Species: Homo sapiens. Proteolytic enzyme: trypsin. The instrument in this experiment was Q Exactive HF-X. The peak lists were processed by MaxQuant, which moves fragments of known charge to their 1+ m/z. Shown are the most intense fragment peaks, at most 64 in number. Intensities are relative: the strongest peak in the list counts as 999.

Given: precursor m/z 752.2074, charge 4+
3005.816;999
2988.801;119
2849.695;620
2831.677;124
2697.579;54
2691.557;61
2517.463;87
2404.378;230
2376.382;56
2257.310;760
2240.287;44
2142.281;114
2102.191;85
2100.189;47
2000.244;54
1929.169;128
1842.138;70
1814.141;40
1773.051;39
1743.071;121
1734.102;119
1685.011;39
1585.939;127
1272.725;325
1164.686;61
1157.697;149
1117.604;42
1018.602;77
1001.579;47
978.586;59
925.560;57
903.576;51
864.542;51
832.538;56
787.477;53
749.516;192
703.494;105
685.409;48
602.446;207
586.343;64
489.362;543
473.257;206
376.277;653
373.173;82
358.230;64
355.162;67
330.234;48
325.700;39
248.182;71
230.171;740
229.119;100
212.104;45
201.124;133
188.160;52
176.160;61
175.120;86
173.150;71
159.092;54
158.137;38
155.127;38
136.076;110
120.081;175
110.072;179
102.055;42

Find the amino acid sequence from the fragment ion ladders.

Precursor (4+) at m/z 752.2074: neutral mass 3004.800 Da.

y series, read from the C-terminus, beginning at water plus a proton (19.018):
y1 376.277: +357.259 = K(+229.16)
y2 489.362: +113.085 = L/I
y3 602.446: +113.084 = L/I
y4 749.516: +147.070 = F
y5 864.542: +115.026 = D
y6 978.586: +114.044 = N
y8 1164.686: +186.100 = a gap, perhaps S + V
y 1734.102: +569.416 = a gap that this step does not resolve
Going from the last y ion to the whole peptide (MH+): 1271.71 = a gap that this step does not resolve

From the N-terminus, the b series, with one proton (1.007) as its origin:
b1 358.230: +357.223 = Q with the terminal +229.16
b2 473.257: +115.027 = D
b3 586.343: +113.086 = L/I
b4 685.409: +99.066 = V
b6 1157.697: +472.288 = a gap, perhaps D + K(+229.16)
b7 1272.725: +115.028 = D
b9 1743.071: +470.346 = a gap, perhaps K(+229.16) + L/I
b10 1842.138: +99.067 = V
b11 1929.169: +87.031 = S
b13 2142.281: +213.112 = a gap, perhaps G + R, or N + V
b14 2257.310: +115.029 = D
b15 2404.378: +147.068 = F
b16 2517.463: +113.085 = L/I
From: last b ion; to: whole peptide (MH+ - H2O); difference: 470.33 = a gap, perhaps K(+229.16) + L/I

From b 1929.169, y 978.586 and the neutral mass: 99.06 = V

Sequence with mass gaps: [TMT6plex]-QDLV(472.288 Da)D(470.346 Da)VSVNDFLLK[TMT6plex]. Read L as L or I.

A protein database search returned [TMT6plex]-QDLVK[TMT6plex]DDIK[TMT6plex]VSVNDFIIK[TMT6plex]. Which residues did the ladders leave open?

472.288 Da is K[TMT6plex]D, whose residues add up to 472.285.
470.346 Da is IK[TMT6plex], whose residues add up to 470.342.
Calculated mass 3004.798 Da; observed 3004.800 Da.

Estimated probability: 0.99
Fragment annotation: 376.277 -> y1, 489.362 -> y2, 602.446 -> y3, 749.516 -> y4, 864.542 -> y5, 978.586 -> y6, 1164.686 -> y8, 1734.102 -> y11, 358.230 -> b1, 473.257 -> b2, 586.343 -> b3, 685.409 -> b4, 1157.697 -> b6, 1272.725 -> b7, 1743.071 -> b9, 1842.138 -> b10, 1929.169 -> b11, 2142.281 -> b13, 2257.310 -> b14, 2404.378 -> b15, 2517.463 -> b16, 2240.287 -> b14-NH3, 330.234 -> a1, 1814.141 -> a10, 2376.382 -> a15, 3005.816 -> precursor, 201.124 -> internal DL-CO, 229.119 -> internal DL, 120.081 -> imm(F), 230.171 -> whole tag